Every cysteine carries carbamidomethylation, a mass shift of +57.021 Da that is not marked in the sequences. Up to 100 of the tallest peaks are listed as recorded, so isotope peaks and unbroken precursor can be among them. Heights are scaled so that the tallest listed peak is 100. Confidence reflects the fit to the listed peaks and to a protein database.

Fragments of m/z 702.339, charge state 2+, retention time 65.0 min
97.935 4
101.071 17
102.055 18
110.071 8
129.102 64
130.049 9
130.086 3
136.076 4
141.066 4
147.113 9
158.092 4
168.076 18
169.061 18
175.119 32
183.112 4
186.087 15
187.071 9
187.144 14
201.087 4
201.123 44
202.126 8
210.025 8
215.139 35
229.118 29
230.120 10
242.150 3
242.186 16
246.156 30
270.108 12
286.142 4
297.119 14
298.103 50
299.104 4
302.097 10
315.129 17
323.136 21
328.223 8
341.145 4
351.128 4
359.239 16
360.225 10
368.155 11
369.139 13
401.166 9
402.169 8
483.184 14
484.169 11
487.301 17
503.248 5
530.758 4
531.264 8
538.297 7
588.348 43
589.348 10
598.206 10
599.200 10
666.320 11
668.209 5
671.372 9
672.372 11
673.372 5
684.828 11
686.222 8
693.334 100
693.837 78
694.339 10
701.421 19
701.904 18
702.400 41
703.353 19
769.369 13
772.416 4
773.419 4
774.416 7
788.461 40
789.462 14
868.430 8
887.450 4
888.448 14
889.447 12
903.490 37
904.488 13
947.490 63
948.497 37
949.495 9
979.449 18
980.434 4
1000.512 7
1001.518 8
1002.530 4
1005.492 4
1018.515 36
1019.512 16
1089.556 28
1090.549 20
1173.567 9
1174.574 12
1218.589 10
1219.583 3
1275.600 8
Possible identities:
1. QGEADDSLTQIAR, probability 99%
PTMs: none | Theoretical neutral mass: 1402.6688 Da | Cleavages seen: 11 of 12 | Order not fixed by the main ion series: S7-L8
Assigned peaks:
y1	175.119
y2	246.156
y3	359.239
y4	487.301
y5	588.348
y7	788.461
y8	903.490
y9	1018.515
y10	1089.556
y11	1218.589
y12	1275.600
b2	186.087
b3	315.129
y9-H2O	1000.512
b2-H2O	168.076
b2-NH3	169.061
b3-H2O	297.119
b3-NH3	298.103
b4-H2O	368.155
b4-NH3	369.139
b5-H2O	483.184
b5-NH3	484.169
b6-H2O	598.206
b6-NH3	599.200
b7-NH3	686.222
a1	101.071
a2	158.092
parent-H2O++	693.334
internal-SL-H2O	183.112
internal-GE	187.071
internal-LT-CO	187.144
internal-EA	201.087
internal-SL	201.123
internal-LT	215.139
internal-QI	242.150
internal-ADD	302.097
E immonium	102.055
internal-SL 13C	202.126
b3-NH3 13C	299.104
y5 13C	589.348
parent-H2O++ 13C	693.837
parent-H2O++ 13C2	694.339
y7 13C	789.462
y8 13C	904.488
y9-H2O 13C	1001.518
y9-H2O 13C2	1002.530
y9 13C	1019.512
y10 13C	1090.549
y11 13C	1219.583

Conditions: Taxon: Nematostella vectensis. Digested with trypsin. Mass spectrometer: Q Exactive. Fragmentation method: HCD.